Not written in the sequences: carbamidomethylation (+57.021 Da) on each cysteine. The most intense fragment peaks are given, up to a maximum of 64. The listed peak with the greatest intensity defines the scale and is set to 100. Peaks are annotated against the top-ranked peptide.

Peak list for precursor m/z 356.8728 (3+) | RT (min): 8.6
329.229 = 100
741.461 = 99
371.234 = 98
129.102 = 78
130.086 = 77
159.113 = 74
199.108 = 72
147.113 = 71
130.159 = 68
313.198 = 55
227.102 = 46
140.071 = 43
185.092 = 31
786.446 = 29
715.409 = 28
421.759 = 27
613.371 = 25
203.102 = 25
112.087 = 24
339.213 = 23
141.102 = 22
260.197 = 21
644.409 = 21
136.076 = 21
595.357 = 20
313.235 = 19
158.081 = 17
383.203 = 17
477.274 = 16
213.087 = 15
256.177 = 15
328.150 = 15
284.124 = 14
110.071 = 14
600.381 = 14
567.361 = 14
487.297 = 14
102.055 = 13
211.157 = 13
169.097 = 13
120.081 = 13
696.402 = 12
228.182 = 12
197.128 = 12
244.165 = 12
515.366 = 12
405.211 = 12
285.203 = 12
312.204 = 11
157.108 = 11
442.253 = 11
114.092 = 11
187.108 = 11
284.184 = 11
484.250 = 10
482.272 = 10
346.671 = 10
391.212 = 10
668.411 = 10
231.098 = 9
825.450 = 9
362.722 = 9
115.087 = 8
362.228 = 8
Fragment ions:
147.113 → y1
260.197 → y2
515.366 → y4
644.409 → y5
741.461 → y6
371.234 → y6 2+
421.759 → y7 2+
227.102 → b2
328.150 → b3
405.211 → b7 2+
129.102 → y1-H2O
130.086 → y1-NH3
362.228 → y6-H2O 2+
362.722 → y6-NH3 2+
477.274 → y8-H2O 2+
346.671 → b6-H2O 2+
199.108 → a2
383.203 → internal PER
482.272 → internal PERV
484.250 → internal TPER
595.357 → internal PERVL
102.055 → immonium E
112.087 → immonium R-NH3
Potential peptides:
1. PETPERVLK: very high
Modifications: none
Theoretical neutral mass: 1067.5975 Da
Bond coverage: 6 of 8
From protein: Bifunctional 3'-phosphoadenosine 5'-phosphosulfate synthase 2 (PAPSS2, O95340)
Protein positions: 185-193
Species: Homo sapiens
Precursor neutral mass: 1067.597 Da
Residues whose order the peaks leave open: P1-E2, R6-V7

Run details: Sample: Homo sapiens. Conditions of this sample: method: Q Exactive, LC-MS/MS. Digestion was done with trypsin. Peptide fragmentation: HCD.